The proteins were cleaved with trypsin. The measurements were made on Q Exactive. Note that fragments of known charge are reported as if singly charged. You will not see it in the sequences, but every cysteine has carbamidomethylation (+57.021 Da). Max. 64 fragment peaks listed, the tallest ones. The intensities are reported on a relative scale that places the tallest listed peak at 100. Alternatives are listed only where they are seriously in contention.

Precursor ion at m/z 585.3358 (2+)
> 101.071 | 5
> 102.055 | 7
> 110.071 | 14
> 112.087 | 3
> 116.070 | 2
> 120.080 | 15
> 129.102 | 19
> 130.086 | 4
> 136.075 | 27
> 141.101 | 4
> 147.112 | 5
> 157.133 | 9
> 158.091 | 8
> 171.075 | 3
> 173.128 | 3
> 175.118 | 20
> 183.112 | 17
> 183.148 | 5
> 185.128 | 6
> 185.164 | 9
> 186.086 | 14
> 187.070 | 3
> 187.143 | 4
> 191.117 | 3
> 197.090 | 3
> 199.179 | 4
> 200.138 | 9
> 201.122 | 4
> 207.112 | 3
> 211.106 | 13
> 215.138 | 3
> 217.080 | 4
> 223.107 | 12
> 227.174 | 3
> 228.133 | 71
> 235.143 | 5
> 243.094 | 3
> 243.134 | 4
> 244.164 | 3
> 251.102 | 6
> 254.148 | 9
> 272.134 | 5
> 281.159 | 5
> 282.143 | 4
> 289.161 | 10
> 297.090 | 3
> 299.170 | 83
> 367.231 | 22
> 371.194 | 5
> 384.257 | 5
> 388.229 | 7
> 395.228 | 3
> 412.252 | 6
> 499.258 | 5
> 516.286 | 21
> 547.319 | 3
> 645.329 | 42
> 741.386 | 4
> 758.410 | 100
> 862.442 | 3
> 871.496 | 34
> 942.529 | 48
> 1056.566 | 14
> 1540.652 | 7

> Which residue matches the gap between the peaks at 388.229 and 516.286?
It works out to 128.057, which fits glutamine (Q) (residue mass 128.059).

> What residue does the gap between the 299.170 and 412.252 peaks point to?
Taking the difference yields 113.082, in agreement with leucine or isoleucine (L/I), residue mass 113.084.

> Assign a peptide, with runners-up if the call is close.
INAILEQVNR
Est. probability: 0.99

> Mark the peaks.
m/z 175.12: y1
m/z 289.16: y2
m/z 388.23: y3
m/z 516.29: y4
m/z 645.33: y5
m/z 758.41: y6
m/z 871.50: y7
m/z 942.53: y8
m/z 1056.57: y9
m/z 228.13: b2
m/z 299.17: b3
m/z 412.25: b4
m/z 158.09: y1-NH3
m/z 272.13: y2-NH3
m/z 499.26: y4-NH3
m/z 741.39: y6-NH3
m/z 371.19: y6-NH3++
m/z 211.11: b2-NH3
m/z 281.16: b3-H2O
m/z 282.14: b3-NH3
m/z 395.23: b4-NH3
m/z 200.14: a2
m/z 384.26: a4
m/z 157.13: int. AI-CO
m/z 185.13: int. AI
m/z 186.09: int. NA
m/z 199.18: int. IL-CO
m/z 215.14: int. LE-CO
m/z 227.17: int. IL
m/z 243.13: int. LE
m/z 101.07: imm. Q
m/z 102.06: imm. E
m/z 112.09: imm. R-NH3

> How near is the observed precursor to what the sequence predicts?
theoretical_mz=585.3355; error=+0.5 ppm.

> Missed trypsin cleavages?
Missed cleavages: none.